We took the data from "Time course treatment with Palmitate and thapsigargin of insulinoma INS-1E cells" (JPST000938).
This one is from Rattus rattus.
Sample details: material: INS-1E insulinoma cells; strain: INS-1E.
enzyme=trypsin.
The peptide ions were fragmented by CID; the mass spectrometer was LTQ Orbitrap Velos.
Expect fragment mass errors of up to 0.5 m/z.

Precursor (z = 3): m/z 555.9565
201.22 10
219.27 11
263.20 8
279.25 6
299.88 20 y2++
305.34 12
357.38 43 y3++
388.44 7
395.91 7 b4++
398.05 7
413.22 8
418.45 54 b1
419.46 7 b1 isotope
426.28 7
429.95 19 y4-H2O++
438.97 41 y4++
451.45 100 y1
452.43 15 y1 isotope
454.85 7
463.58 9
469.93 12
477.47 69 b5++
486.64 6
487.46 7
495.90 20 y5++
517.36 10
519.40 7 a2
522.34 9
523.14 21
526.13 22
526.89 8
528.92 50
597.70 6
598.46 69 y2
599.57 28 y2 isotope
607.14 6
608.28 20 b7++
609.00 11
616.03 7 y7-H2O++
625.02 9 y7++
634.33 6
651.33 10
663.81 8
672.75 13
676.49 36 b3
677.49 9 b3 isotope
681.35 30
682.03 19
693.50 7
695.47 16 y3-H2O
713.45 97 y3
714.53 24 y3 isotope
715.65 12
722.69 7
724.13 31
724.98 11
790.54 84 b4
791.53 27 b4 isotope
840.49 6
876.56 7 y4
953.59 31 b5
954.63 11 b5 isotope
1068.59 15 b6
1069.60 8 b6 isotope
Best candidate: [iTRAQ8plex]-LEENYDM[Oxidation]K[iTRAQ8plex], 99%
PTMs: an iTRAQ 8-plex tag on the N-terminus, oxidation on M7 and an iTRAQ 8-plex tag on K8; Elemental formula: C58[13C]14H116N16[15N]2O24S; Cleavages seen: 6 of 7; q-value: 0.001; From protein: Serpin B6 (Serpinb6a, A0ABK0LM84); Protein positions: 342-349